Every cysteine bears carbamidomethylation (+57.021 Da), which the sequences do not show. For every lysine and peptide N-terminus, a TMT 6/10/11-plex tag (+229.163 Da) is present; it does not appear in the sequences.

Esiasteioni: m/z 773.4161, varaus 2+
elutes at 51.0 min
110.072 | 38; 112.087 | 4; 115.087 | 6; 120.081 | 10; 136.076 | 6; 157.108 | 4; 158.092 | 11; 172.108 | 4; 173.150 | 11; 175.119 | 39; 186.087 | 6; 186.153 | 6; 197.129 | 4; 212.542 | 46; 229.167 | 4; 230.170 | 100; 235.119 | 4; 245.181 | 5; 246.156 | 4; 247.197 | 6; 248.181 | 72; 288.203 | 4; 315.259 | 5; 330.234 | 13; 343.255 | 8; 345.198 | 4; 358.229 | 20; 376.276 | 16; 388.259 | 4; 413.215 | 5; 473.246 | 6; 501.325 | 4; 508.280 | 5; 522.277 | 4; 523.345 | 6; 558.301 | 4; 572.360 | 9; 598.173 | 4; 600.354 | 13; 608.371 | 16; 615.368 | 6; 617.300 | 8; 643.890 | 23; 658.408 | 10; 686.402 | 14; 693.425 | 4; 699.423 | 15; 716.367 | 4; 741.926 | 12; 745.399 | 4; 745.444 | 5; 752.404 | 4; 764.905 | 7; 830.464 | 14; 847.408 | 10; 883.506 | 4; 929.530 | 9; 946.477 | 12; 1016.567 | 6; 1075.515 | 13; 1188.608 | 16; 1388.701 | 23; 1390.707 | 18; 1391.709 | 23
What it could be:
- QLEVMVSGPGSGR [99%]
Elemental formula: C62[13C]4H113N18[15N]O21S
Calculated mass: 1544.8184 Da
Explained intensity: 42%
Bonds covered: 9 of 12
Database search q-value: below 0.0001
Source protein: Small ribosomal subunit protein uS11 (rpsK, Q31L29)
Neutral mass: 1544.818 Da
Order not shown by the fragments: P9-G12
Identified fragments:
112.09  immonium R-NH3
157.11  y1-H2O+
158.09  y1-NH3+
175.12  y1+
230.17  cleaved tag
330.23  a1+
358.23  b1+
473.25  y5+
572.36  a3+
600.35  b3+
617.30  y7+
699.42  b4+
716.37  y8+
764.91  prec-NH3++
830.46  b5+
847.41  y9+
929.53  b6+
946.48  y10+
1016.57  b7+
1075.52  y11+
1188.61  y12+

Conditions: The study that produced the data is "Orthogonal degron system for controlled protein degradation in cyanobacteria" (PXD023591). Sample source (organism): Synechococcus elongatus PCC 7942 = FACHB-805. Sample details: strain: PCC 7942; method: TMT labelling, nanoLC-MS/MS Q Exactive HF-X, HCD DDA; mixed conditions: uninduced, 2 h induced, 4 h induced degron system (3 replicates each). The digest was prepared with trypsin.